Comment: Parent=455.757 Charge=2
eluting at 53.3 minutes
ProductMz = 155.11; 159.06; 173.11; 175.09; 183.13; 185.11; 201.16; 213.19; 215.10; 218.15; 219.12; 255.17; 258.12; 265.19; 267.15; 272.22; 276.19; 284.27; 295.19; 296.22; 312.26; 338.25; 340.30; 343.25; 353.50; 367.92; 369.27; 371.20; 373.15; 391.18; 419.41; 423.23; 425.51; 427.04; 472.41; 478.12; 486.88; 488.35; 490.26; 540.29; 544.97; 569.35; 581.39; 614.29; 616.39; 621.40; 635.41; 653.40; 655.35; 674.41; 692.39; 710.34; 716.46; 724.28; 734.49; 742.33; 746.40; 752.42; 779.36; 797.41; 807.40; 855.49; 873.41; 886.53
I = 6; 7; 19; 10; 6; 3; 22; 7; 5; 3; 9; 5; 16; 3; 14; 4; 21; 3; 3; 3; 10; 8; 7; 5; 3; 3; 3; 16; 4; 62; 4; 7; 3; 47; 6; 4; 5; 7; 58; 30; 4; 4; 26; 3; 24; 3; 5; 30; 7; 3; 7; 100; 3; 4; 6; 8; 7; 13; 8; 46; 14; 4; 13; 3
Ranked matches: {"SAVLTTYR": 0.90}
Modifications: none
Chemical formula: C40H67N11O13
Theoretical neutral mass: 909.4920 Da
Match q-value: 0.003
Source protein: Eukaryotic translation initiation factor eIF2A family protein (CGC20_37435, A0A3S7WUM3)
Residues: 85-92
Taxon: Leishmania donovani
Order taken from the database: S1-A2
Peaks accounted for:
* 175.09 = y1 +R
* 338.25 = y2 +Y
* 540.29 = y4 +TT
* 653.40 = y5 +L
* 752.42 = y6 +V
* 159.06 = b2 +SA
* 258.12 = b3 +V
* 371.20 = b4 +L
* 472.41 = b5 +T
* 635.41 = y5-H2O
* 734.49 = y6-H2O
* 343.25 = a4

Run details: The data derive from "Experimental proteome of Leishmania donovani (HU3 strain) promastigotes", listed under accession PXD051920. Sampled organism(s): Leishmania donovani. Experimental condition: strain: HU3; material: promastigote cells; time: mid-logarithmic growth phase; medium: RPMI with 10% fetal bovine serum and hemin. Protease: trypsin. Data were collected on LTQ Orbitrap Velos. Fragment masses are of low resolution, good to about 0.5 m/z.